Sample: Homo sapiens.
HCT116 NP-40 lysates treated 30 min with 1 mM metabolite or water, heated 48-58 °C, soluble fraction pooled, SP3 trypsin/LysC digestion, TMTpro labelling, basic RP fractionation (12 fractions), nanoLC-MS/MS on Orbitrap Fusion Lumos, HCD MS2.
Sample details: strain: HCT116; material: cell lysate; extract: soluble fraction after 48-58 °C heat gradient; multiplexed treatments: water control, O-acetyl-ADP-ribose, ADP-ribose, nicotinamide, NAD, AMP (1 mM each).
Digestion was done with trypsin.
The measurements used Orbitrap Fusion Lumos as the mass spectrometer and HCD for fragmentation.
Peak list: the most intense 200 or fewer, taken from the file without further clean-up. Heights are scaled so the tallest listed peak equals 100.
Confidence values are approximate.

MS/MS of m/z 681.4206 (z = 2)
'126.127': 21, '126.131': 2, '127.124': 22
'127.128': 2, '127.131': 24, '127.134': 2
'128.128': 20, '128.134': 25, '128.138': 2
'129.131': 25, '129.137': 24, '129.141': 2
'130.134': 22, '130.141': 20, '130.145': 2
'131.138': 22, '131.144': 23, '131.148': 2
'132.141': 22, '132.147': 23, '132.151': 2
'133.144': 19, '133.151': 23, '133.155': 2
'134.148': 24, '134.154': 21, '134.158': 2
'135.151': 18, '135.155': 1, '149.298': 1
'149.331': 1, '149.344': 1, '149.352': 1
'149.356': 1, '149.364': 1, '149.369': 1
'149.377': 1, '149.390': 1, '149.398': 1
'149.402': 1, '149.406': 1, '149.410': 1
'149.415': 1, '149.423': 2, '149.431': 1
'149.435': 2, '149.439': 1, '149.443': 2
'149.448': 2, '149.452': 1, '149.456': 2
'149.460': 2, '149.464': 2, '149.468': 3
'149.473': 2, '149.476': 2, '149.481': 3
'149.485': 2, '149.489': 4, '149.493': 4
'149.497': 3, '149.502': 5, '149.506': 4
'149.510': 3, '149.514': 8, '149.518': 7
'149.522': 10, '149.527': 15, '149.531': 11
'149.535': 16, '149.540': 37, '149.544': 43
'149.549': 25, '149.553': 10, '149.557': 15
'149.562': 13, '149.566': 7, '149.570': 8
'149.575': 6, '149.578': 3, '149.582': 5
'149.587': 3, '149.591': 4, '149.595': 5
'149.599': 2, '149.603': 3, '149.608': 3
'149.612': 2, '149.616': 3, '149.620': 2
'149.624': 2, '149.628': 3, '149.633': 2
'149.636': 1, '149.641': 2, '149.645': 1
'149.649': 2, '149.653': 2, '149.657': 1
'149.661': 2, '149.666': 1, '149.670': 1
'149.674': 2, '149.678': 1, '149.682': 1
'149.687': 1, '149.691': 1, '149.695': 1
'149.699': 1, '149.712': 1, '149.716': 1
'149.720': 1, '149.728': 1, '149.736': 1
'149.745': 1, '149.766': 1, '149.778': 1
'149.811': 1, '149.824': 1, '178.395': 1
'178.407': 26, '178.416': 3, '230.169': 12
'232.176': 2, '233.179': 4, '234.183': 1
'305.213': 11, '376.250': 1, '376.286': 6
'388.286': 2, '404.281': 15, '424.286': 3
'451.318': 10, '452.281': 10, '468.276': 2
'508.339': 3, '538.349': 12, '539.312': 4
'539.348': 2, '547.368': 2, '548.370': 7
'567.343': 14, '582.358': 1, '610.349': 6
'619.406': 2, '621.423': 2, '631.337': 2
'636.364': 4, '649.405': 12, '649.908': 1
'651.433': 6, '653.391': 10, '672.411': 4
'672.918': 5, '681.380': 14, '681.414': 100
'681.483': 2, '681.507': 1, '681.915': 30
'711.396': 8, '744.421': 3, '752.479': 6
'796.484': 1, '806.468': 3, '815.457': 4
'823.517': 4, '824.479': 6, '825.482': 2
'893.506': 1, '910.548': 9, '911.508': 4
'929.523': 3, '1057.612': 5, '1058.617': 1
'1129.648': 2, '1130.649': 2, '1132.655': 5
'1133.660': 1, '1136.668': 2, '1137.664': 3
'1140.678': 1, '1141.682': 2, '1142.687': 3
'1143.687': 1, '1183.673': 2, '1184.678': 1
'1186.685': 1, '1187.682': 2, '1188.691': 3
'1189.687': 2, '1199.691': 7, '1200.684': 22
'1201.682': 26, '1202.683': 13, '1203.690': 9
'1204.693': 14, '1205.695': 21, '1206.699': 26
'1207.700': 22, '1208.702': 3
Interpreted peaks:
m/z 451.318: y1 +K(tmtpro)
m/z 538.349: y2 +S
m/z 651.433: y3 +L
m/z 752.479: y4 +T
m/z 823.517: y5 +A
m/z 910.548: y6 +S
m/z 452.281: b1 +(tmtpro)-F
m/z 539.312: b2 +S
m/z 610.349: b3 +A
m/z 711.396: b4 +T
m/z 824.479: b5 +L
m/z 911.508: b6 +S
m/z 806.468: b5-H2O
m/z 893.506: b6-H2O
m/z 424.286: a1
m/z 582.358: a3
m/z 796.484: a5
m/z 672.411: prec-H2O 2+
m/z 681.414: prec 2+
m/z 305.213: cleaved tag
m/z 126.127: tag reporter
m/z 126.131: tag reporter
m/z 127.124: tag reporter
m/z 127.128: tag reporter
m/z 127.131: tag reporter
m/z 127.134: tag reporter
m/z 128.128: tag reporter
m/z 128.134: tag reporter
m/z 128.138: tag reporter
m/z 129.131: tag reporter
m/z 129.137: tag reporter
m/z 129.141: tag reporter
m/z 130.134: tag reporter
m/z 130.141: tag reporter
m/z 130.145: tag reporter
m/z 131.138: tag reporter
m/z 131.144: tag reporter
m/z 131.148: tag reporter
m/z 132.141: tag reporter
m/z 132.147: tag reporter
m/z 132.151: tag reporter
m/z 133.144: tag reporter
m/z 133.151: tag reporter
m/z 133.155: tag reporter
m/z 134.148: tag reporter
m/z 134.154: tag reporter
m/z 134.158: tag reporter
m/z 135.151: tag reporter
m/z 135.155: tag reporter
m/z 539.348: y2 M+1
m/z 672.918: prec-H2O 2+ M+1
m/z 681.915: prec 2+ M+1
m/z 825.482: b5 M+1
Candidate: (tmtpro)-FSATLSK(tmtpro)
Posterior probability: 0.90
PTMs: a TMTpro tag on the N-terminus and a TMTpro tag on K7 | Elemental formula: C50[13C]14H106N10[15N]4O17 | Calculated monoisotopic mass: 1360.8211 Da | Matched intensity: 48% | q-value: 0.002 | Specificity: one end was not made by the enzyme | Stretches of unproven order: none